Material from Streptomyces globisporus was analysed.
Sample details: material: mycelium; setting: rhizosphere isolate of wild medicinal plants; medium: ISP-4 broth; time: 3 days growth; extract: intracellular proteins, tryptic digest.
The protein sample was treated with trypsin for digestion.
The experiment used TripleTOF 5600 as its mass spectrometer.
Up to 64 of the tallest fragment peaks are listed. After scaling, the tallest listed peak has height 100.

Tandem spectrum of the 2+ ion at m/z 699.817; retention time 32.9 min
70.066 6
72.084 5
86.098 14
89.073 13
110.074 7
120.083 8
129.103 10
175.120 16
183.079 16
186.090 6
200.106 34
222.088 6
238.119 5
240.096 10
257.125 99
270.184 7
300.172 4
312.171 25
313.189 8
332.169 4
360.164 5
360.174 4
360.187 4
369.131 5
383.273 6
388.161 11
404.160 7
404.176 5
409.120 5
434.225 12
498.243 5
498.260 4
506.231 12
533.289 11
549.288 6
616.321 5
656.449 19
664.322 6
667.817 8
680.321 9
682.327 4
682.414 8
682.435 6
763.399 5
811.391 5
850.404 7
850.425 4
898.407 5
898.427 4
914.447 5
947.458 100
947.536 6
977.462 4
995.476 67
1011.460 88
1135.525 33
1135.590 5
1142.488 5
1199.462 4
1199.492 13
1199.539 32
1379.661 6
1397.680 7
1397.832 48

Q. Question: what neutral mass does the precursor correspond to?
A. Taking the proton mass 1.00728 off the m/z and then multiplying by 2 gives 1397.619 Da.

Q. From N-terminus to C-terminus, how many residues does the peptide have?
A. 13 residues in total.

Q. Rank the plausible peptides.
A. AQGM(ox)PSFMVGAMR (confidence 99%)

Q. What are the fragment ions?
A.
257.125	b3
995.476	y9
200.106	b2
1199.539	y11
183.079	b2-NH3
175.120	y1
434.225	y4
533.289	y5
240.096	b3-NH3
120.083	Imm-F
667.817	parent-CH4SO^2
404.160	b4
664.322	y6
70.066	Imm-P
811.391	y7
498.243	y9^2
977.462	y9-H2O
360.174	y3-NH3
898.427	y8

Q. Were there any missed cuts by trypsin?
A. Count: 0.

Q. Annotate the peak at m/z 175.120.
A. The peak at m/z 175.120 belongs to y1, i.e. the last residue (R), charge 1+.